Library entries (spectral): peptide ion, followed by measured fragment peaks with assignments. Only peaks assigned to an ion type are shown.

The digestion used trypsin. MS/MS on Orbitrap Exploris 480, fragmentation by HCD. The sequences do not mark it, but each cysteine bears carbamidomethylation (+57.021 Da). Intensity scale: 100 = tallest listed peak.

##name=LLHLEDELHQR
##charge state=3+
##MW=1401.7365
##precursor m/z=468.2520
[392.863, 100] = y9³⁺; [110.071, 68] = immonium H; [588.791, 45] = y9²⁺; [440.236, 32] = y3; [199.180, 30] = a2;
[251.150, 28] = int LH; [520.261, 28] = y8²⁺; [926.430, 25] = y7; [220.621, 24] = y3²⁺; [303.177, 19] = y2;
[223.155, 18] = int LH-CO; [364.233, 17] = b3; [430.557, 17] = y10³⁺; [797.387, 16] = y6; [277.163, 16] = y4²⁺;
[1039.516, 14] = y8; [553.321, 10] = y4; [175.118, 9] = y1; [215.138, 9] = int LE-CO; [463.720, 9] = y7²⁺;
[495.218, 8] = int HLED; [850.430, 8] = b7; [332.679, 7] = y5-H2O²⁺; [682.358, 7] = y5; [102.055, 7] = immonium E;
[454.713, 7] = y7-H2O²⁺; [243.134, 6] = int LE; [399.197, 6] = y6²⁺; [721.393, 5] = b6; [341.685, 4] = y5²⁺;
[227.175, 4] = b2; [645.336, 4] = y10²⁺; [362.181, 3] = int HLE-H2O; [579.787, 3] = y9-H2O²⁺; [580.281, 3] = y9-NH3²⁺;
[286.150, 3] = y2-NH3; [511.255, 3] = y8-H2O²⁺; [112.087, 3] = immonium R-NH3; [346.224, 2] = b3-H2O; [380.192, 2] = int HLE;
[487.201, 2] = int LEDE; [423.212, 2] = y3-NH3; [963.513, 2] = b8; [266.124, 2] = int HQ; [908.428, 2] = y7-H2O;
[477.317, 2] = b4
END
Probability correct: 99%

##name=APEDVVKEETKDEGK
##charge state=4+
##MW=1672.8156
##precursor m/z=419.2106
[129.102, 100] = y1-H2O; [401.451, 90] = y14⁴⁺; [401.702, 84] = y14⁴⁺ 13C; [534.932, 60] = y14³⁺; [102.055, 21] = immonium E;
[147.113, 21] = y1; [753.371, 20] = y13²⁺; [204.134, 20] = y2; [688.848, 20] = y12²⁺; [532.264, 16] = y9²⁺;
[441.197, 16] = int PEDV; [339.176, 15] = y6²⁺; [130.086, 14] = y1-NH3; [141.102, 14] = a2; [342.129, 13] = int PED;
[448.202, 13] = y4; [581.800, 11] = y10²⁺; [935.429, 10] = y8; [315.167, 10] = y3-H2O; [333.177, 9] = y3;
[677.344, 8] = y6; [631.335, 8] = y11²⁺; [540.264, 7] = int PEDVV; [459.211, 7] = y8-H2O²⁺
END
Probability correct: 99%

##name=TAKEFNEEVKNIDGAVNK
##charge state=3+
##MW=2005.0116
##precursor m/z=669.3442
[129.102, 100] = y1-H2O; [853.423, 25] = y15²⁺; [830.435, 25] = y8; [145.097, 23] = a2; [611.982, 21] = y16³⁺;
[261.155, 21] = y2; [917.470, 19] = y16²⁺; [788.900, 16] = y14²⁺; [488.283, 15] = y5; [603.309, 14] = y6;
[147.113, 14] = y1; [173.092, 12] = b2; [663.672, 11] = p-NH3³⁺; [1048.494, 10] = b9; [716.391, 10] = y7;
[958.530, 9] = y9; [479.768, 9] = y9²⁺; [949.428, 8] = b8; [430.229, 8] = b4; [200.139, 7] = int AK;
[244.129, 7] = y2-NH3; [844.913, 7] = y15-NH3²⁺; [120.080, 6] = immonium F; [529.303, 6] = y10²⁺; [635.661, 6] = y17³⁺;
[130.086, 6] = y1-NH3; [823.904, 6] = b15²⁺; [844.418, 6] = y15-H2O²⁺; [663.344, 5] = p-H2O³⁺; [715.366, 5] = y13²⁺;
[908.957, 5] = y16-NH3²⁺; [102.055, 4] = immonium E; [759.875, 4] = b13²⁺; [360.225, 4] = y3; [820.382, 4] = b7;
[645.817, 4] = b11²⁺; [577.297, 4] = b5; [1057.603, 3] = y10; [698.383, 3] = y7-H2O; [301.187, 3] = b3;
[244.093, 3] = int NE; [873.438, 3] = b16²⁺; [243.145, 3] = y2-H2O; [813.410, 3] = y8-NH3
END
Probability correct: 99%

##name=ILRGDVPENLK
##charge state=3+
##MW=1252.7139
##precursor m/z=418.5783
[555.324, 100] = b5; [600.334, 76] = y5; [300.671, 67] = y5²⁺; [570.821, 49] = y10²⁺; [654.394, 28] = b6;
[278.165, 27] = b5²⁺; [341.145, 21] = int PEN; [503.281, 19] = y4; [442.240, 18] = int LRGD; [129.102, 16] = y1-H2O;
[147.113, 15] = y1; [374.239, 13] = y3; [514.279, 8] = y9²⁺; [260.196, 8] = y2; [130.086, 8] = y1-NH3;
[485.273, 7] = y4-H2O; [199.181, 7] = a2; [227.102, 6] = int PE; [454.231, 6] = int PENL; [626.400, 5] = a6;
[199.107, 4] = int PE-CO; [357.214, 4] = y3-NH3; [197.128, 4] = int VP
END
Probability correct: 99%